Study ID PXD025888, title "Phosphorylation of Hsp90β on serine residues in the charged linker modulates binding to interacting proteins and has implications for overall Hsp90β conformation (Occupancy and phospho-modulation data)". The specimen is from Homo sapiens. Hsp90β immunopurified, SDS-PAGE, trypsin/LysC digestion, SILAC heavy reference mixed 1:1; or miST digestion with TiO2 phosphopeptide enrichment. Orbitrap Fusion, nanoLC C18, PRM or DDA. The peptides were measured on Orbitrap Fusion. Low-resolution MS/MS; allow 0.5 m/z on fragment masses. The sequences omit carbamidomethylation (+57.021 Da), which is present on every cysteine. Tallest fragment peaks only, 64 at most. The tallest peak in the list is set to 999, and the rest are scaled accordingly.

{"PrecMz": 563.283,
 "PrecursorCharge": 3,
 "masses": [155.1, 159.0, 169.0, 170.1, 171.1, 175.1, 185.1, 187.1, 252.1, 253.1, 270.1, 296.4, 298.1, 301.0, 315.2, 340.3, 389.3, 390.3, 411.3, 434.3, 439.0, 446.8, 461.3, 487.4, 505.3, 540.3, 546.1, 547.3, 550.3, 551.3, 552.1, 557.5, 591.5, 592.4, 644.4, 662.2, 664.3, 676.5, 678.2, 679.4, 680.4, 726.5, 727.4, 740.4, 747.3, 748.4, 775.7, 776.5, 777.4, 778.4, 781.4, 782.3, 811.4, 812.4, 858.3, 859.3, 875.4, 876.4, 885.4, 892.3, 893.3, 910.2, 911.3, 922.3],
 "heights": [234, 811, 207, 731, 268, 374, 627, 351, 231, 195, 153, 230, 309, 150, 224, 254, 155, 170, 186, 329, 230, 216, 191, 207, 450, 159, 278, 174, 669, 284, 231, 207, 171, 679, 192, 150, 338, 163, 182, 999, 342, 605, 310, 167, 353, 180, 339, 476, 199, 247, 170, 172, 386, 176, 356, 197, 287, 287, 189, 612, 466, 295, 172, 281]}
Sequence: EGEQHVDDVSSALK[Label:13C(6)15N(2)]R[Label:13C(6)15N(4)] 99%
Bonds covered: 7 of 14
Protein: Arf-GAP with Rho-GAP domain, ANK repeat and PH domain-containing protein 1 (ARAP1, Q96P48)
Protein positions: 1019-1033
Protein's organism: Homo sapiens
Observed mass: 1686.827 Da
Order not fixed by the main ion series: E1-G2, E3-D8, L13-K14
Peaks accounted for: 185.1 (y1 +R[Label:13C(6)15N(4)]); 434.3 (y3 +LK[Label:13C(6)15N(2)]); 505.3 (y4 +A); 592.4 (y5 +S); 679.4 (y6 +S); 340.3 (y6++); 778.4 (y7 +V); 187.1 (b2 +EG); 487.4 (y4-H2O); 169.0 (b2-H2O); 298.1 (b3-H2O); 662.2 (b6-H2O); 159.0 (a2); 557.5 (prec-H2O+++); 680.4 (y6 iso1)